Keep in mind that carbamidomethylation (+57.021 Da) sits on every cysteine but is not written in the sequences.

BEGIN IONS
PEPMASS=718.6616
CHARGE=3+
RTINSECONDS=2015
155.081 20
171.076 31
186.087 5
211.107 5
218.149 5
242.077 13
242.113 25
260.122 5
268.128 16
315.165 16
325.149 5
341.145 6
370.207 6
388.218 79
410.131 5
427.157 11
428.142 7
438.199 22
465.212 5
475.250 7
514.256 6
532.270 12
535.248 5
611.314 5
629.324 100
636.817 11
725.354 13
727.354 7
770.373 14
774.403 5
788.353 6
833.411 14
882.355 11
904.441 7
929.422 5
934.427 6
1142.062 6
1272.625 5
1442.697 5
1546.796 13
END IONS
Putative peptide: GSDGQP[+15.9949]GPP[+15.9949]GPP[+15.9949]GTAGFPGSP[+15.9949]GAK (prob. 35%)
Fragment annotation: internal GP (155.081); internal P[+15.9949]G (171.076); internal GQ (186.087); internal PP[+15.9949] (211.107); y2 (218.149); b3-H2O (242.077); internal QP[+15.9949] (242.113); internal P[+15.9949]GP (268.128); y7 2+ (315.165); internal GPP[+15.9949]G (325.149); y4-H2O (370.207); y4 (388.218); b5-H2O (427.157); b5-NH3 (428.142); internal P[+15.9949]GPP[+15.9949]G (438.199); y5 (475.250); y6-H2O (514.256); y6 (532.270); internal P[+15.9949]GPP[+15.9949]GP (535.248); y7-H2O (611.314); y7 (629.324); y14 2+ (636.817); y17 2+ (770.373); y9 (833.411); b10 (882.355); y10 (904.441); y14 (1272.625); y16 (1442.697)

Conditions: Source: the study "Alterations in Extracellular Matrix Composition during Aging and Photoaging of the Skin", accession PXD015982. Taxon: Homo sapiens. Protein cleavage by trypsin. MS used: LTQ Orbitrap Velos.